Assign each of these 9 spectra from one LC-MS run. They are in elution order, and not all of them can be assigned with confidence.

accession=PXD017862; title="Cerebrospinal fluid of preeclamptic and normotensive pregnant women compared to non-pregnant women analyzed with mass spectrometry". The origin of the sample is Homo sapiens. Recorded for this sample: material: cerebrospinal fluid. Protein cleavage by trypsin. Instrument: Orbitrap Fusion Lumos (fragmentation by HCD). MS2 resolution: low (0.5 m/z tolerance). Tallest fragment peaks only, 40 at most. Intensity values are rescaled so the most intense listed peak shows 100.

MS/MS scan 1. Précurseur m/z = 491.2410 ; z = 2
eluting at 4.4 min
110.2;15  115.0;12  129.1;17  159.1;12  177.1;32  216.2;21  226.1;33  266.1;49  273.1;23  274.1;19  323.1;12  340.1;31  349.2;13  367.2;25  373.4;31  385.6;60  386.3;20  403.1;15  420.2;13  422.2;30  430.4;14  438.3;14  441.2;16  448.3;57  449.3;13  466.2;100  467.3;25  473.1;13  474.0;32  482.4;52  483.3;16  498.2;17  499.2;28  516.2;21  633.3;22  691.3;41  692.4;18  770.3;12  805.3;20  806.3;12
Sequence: HQTVPQNTG
ID confidence: 0.99
Lower-ranked matches: none
Peak assignments: y2-H2O = 159.1; y2 = 177.1; b2 = 266.1; y3-H2O = 273.1; b3-H2O = 349.2; b3 = 367.2; a4 = 438.3; b4-H2O = 448.3; b4 = 466.2; b4 iso1 = 467.3; p-H2O^2 = 482.4; y5-H2O = 498.2; y5-NH3 = 499.2; y5 = 516.2; b6 = 691.3; b6 iso1 = 692.4; b7 = 805.3; b7 iso1 = 806.3

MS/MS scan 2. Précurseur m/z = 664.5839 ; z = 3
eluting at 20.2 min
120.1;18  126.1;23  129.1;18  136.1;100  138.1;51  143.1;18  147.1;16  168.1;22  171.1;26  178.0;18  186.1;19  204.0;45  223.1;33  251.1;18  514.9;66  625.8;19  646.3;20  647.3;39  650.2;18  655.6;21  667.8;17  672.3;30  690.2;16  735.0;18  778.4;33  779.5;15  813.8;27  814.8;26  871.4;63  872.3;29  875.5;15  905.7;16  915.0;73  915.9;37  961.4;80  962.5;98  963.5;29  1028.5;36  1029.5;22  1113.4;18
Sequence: YSDASDCHGEDSQAFCEK
ID confidence: 0.99
Lower-ranked matches: none
Peak assignments: immonium F = 120.1; b2^2 = 126.1; y1-H2O = 129.1; immonium Y = 136.1; y1 = 147.1; a2 = 223.1; b2 = 251.1; y11^2 = 625.8; y13^2 = 735.0; y14^2 = 778.4; y15^2 = 813.8; y16^2 = 871.4; y17^2 = 915.0; y10 = 1113.4

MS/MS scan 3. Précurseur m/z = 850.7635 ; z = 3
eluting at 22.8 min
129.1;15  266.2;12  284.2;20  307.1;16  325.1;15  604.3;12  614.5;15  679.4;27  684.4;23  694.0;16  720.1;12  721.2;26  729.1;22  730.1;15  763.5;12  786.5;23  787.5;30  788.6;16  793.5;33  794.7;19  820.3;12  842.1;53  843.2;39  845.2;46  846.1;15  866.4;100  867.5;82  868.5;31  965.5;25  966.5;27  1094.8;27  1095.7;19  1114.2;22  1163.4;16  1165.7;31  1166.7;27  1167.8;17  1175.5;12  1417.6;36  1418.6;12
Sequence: KPVDEYKDC(+57.02)HLAQ(+0.98)VPSHTVVAR
ID confidence: 0.85
Lower-ranked matches: none
Peak assignments: b3-H2O = 307.1; b3 = 325.1; b11-H2O^2 = 684.4; b12-H2O^2 = 720.1; b12^2 = 729.1; b13^2 = 793.5; y8 = 866.4; y9 = 965.5; y10 or b19-H2O^2 = 1094.8; y20^2 = 1163.4; y11 = 1165.7; y11 iso1 = 1166.7

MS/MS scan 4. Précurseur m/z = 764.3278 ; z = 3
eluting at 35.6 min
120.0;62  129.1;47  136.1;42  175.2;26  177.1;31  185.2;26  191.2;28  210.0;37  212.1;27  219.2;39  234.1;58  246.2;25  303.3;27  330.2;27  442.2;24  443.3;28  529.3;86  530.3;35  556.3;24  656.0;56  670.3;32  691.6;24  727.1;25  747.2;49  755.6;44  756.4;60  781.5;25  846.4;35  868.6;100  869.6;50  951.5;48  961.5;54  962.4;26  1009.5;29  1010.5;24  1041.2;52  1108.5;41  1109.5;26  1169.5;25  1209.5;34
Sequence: NPDNDPQ(+0.98)GPWC(+57.02)YTTDPEKR
ID confidence: 0.75
Lower-ranked matches: NPDN(+0.98)DPQGPWC(+57.02)YTTDPEKR (prob. 0.15)
Peak assignments, assuming the first: immonium Y = 136.1; y1 = 175.2; b2 = 212.1; y2 = 303.3; y4 = 529.3; y4 iso1 = 530.3; b5 = 556.3; y16^3 = 656.0; y11^2 = 727.1; y12^2 = 755.6; y7 = 846.4; y14^2 = 868.6; y8 = 1009.5; y9 = 1169.5

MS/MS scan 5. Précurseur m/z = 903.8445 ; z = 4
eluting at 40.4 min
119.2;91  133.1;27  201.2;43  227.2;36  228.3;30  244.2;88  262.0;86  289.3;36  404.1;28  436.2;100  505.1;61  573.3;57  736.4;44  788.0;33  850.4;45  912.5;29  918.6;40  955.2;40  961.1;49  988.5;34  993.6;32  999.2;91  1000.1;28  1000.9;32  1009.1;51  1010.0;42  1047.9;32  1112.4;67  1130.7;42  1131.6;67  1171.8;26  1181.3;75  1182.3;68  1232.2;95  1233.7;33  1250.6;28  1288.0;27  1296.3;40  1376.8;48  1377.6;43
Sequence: TC(+57.02)QDINEC(+57.02)ETTN(+0.98)EC(+57.02)REDEMC(+57.02)WNYHGGFR
ID confidence: 0.70
Lower-ranked matches: TC(+57.02)QDINEC(+57.02)ETTNEC(+57.02)REDEMC(+57.02)WN(+0.98)YHGGFR (prob. 0.10); TC(+57.02)QDIN(+0.98)EC(+57.02)ETTNEC(+57.02)REDEMC(+57.02)WNYHGGFR (prob. 0.05)
Peak assignments, assuming the first: b2 = 262.0; y4 = 436.2; b4 = 505.1; y5 = 573.3; y6 = 736.4; y18^3 = 788.0; y7 = 850.4; y22^3 = 961.1; y23^3 = 999.2; y15^2 = 1009.1; y17^2 = 1130.7; y18^2 = 1181.3; y19^2 = 1232.2; y20-NH3^2 or y20-H2O^2 = 1288.0; y20^2 = 1296.3; y21^2 = 1376.8

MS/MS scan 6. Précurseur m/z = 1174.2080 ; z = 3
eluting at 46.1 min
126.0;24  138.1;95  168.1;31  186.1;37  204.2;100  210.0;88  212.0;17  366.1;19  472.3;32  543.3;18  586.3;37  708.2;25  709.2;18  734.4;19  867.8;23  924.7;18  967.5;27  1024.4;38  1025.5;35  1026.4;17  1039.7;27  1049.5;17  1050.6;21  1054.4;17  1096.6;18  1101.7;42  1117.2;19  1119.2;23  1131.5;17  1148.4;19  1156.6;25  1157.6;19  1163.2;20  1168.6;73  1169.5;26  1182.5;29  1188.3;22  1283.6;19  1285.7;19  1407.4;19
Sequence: GLTEGLHGFHVHEFGDN(+0.98)TAGC(+57.02)TSAGPHFNPLSR
ID confidence: 0.65
Lower-ranked matches: none
Peak assignments: y4 = 472.3; a6 = 543.3; y5 = 586.3; b7 or b13^2 = 708.2; b16^2 = 867.8; y8 = 967.5; y9 = 1024.4; b20^2 = 1039.7; b10 = 1049.5; y20^2 = 1054.4; b11 = 1148.4; y11 = 1182.5; y12 = 1283.6; b12 = 1285.7; y26^2 = 1407.4

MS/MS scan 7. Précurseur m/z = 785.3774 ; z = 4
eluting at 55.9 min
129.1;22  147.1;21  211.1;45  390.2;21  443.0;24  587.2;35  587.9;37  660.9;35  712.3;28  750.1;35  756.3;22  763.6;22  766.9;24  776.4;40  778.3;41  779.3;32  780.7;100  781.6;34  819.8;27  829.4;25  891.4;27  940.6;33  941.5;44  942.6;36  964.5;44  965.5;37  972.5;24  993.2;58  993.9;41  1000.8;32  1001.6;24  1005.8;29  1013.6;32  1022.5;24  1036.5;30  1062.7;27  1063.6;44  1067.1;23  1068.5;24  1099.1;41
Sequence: HSTIFENLAN(+0.98)KADRDQ(+0.98)YELLC(+57.02)LDNTR
ID confidence: 0.45
Lower-ranked matches: HSTIFENLAN(+0.98)KADRDQYELLC(+57.02)LDNTR isolated at M+1 (prob. 0.30); HSTIFENLANKADRDQ(+0.98)YELLC(+57.02)LDNTR isolated at M+1 (prob. 0.10)
Peak assignments, assuming the first: y3 = 390.2; b19^3 = 750.1; y6 = 778.3; b7 = 829.4; y7 = 891.4; y24^3 = 972.5; y16^2 = 1005.8; b9 = 1013.6; y17^2 = 1063.6; y18^2 = 1099.1

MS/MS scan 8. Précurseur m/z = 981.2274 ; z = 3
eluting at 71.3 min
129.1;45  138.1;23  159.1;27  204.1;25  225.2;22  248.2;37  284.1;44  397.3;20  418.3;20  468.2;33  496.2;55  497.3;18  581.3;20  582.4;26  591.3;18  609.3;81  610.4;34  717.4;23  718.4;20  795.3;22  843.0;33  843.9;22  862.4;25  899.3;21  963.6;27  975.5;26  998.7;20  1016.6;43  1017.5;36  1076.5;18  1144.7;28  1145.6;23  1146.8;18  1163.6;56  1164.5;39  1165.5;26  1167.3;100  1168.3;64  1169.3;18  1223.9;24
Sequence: SASLHLPKLSITGTYDLKSVLGQ(+0.98)LGITK
ID confidence: 0.85
Lower-ranked matches: none
Peak assignments: y1-H2O = 129.1; b2 = 159.1; y2 = 248.2; y4 = 418.3; a5 = 468.2; b5 = 496.2; b5 iso1 = 497.3; a6 = 581.3; b6-H2O = 591.3; b6 = 609.3; b6 iso1 = 610.4; y7 = 717.4; b16^2 = 843.0; b18^2 = 963.6; p-H2O^3 = 975.5; y10 = 1016.6; y10 iso1 = 1017.5; y11 = 1144.7; y11 iso1 = 1145.6; y22^2 = 1167.3; y23^2 = 1223.9

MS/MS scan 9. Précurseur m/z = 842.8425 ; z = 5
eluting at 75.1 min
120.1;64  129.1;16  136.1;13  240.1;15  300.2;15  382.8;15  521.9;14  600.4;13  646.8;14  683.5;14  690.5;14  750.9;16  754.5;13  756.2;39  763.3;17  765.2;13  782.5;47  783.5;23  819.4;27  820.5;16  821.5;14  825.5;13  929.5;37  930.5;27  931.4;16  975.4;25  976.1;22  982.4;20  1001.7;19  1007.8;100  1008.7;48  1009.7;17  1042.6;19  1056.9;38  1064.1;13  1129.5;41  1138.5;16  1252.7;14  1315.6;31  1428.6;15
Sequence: RTVAAPSVFIFPPSDEQLKSGTASVVC(+57.02)LLNNFYPREAK isolated at M+1
ID confidence: 0.80
Lower-ranked matches: none
Peak assignments: immonium F = 120.1; a1 or y1-H2O = 129.1; immonium Y = 136.1; b2-H2O = 240.1; b10^2 = 521.9; y5 = 600.4; y6 = 763.3; b8 = 782.5; b8 iso1 = 783.5; b9 = 929.5; b9 iso1 = 930.5; y26^3 = 975.4; y27^3 = 1007.8; b10 or b19^2 = 1042.6; y9 = 1138.5